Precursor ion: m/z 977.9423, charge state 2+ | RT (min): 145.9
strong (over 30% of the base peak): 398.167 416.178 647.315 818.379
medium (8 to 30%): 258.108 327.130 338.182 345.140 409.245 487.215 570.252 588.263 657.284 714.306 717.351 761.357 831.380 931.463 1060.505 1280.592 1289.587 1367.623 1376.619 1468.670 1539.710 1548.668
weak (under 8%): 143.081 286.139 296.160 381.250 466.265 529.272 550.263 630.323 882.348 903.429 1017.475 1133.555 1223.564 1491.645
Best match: [+43.0058]-VDSAATSGYEIGNPPDYR
Assignment confidence: 0.99
Calculated monoisotopic mass: 1953.8704 Da; Cleavages seen: 15 of 17; Protein: Low molecular weight phosphotyrosine protein phosphatase (ACP1, P24666); Organism: Homo sapiens
Peak labels:
338.182: y2
550.263: y4
647.315: y5
761.357: y6
818.379: y7
931.463: y8
1060.505: y9
1223.564: y10
1280.592: y11
1367.623: y12
1468.670: y13
1539.710: y14
143.081: b1
258.108: b2
345.140: b3
416.178: b4
487.215: b5
588.263: b6
327.130: b3-H2O
398.167: b4-H2O
570.252: b6-H2O
657.284: b7-H2O
714.306: b8-H2O

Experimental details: In terms of species, the sample is from Homo sapiens. Digestion: trypsin. Fragmentation used: HCD.